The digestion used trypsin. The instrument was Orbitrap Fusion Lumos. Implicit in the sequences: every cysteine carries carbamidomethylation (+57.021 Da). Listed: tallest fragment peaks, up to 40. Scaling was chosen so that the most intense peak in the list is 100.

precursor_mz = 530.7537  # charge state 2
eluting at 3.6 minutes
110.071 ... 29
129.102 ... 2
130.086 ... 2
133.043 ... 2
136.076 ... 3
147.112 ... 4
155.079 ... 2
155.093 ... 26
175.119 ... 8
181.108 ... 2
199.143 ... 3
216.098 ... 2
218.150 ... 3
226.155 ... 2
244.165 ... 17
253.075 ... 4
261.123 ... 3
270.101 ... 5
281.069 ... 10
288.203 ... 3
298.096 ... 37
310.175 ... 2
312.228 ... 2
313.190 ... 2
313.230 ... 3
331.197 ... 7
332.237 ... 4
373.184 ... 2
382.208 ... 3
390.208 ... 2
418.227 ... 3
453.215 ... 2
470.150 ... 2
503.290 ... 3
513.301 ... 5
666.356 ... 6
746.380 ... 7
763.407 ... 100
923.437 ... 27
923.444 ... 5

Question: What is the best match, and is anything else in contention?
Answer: HCPYINTR - 99%

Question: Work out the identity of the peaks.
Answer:
110.071	imm. H
133.043	imm. C(cam)
136.076	imm. Y
175.119	y1
216.098	int NT
261.123	int PY
270.101	a2
298.096	b2
373.184	y3-NH3
382.208	y6^2
390.208	y3
453.215	y7-H2O^2
503.290	y4
666.356	y5
746.380	y6-NH3
763.407	y6
923.437	y7

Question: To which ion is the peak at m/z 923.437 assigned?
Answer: Identity of m/z 923.437: y7 - the last 7 residues (CPYINTR), charge 1+.

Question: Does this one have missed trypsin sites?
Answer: Count: 0.

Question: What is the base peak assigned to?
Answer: The peak at m/z 763.407 belongs to y6, i.e. the last 6 residues (PYINTR), charge 1+.

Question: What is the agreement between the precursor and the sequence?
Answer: The error is +0.8 ppm, given a calculated m/z of 530.7533.